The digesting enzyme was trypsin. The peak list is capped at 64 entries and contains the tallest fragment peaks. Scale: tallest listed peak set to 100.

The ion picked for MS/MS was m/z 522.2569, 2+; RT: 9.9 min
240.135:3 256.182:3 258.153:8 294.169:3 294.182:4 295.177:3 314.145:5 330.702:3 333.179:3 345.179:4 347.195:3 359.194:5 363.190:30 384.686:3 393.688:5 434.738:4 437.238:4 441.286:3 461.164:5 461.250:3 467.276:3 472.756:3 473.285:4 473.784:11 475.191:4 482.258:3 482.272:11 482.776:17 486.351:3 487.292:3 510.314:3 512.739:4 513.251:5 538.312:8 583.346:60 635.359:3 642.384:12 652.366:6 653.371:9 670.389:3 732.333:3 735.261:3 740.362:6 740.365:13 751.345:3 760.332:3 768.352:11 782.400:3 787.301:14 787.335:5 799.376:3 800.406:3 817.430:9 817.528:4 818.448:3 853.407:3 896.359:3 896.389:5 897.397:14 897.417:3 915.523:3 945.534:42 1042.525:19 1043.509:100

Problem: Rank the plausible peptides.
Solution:
1) RHS(ph)PPIEK | 95%

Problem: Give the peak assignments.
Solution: y5 (583.346), b2 (294.169), b3 (461.164), b6 (768.352), b6^2 (384.686), b7 (897.397), y6-98 (652.366), y6-18 (732.333), b3-98 (363.190), b6-98 (670.389), a6 (740.362), precursor-18^2 (513.251), precursor (1043.509), int(PPIE) (437.238)

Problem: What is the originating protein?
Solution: mRNA-decapping enzyme 1B (DCP1B, Q8IZD4), residues 281 to 288.

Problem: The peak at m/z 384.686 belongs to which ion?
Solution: The peak at m/z 384.686 comes from b6^2, that is, the first 6 residues (RHSPPI), charge 2+.

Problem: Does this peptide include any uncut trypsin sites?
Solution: 1, located after R1.

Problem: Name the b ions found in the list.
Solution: b2, b3, b6 and b7.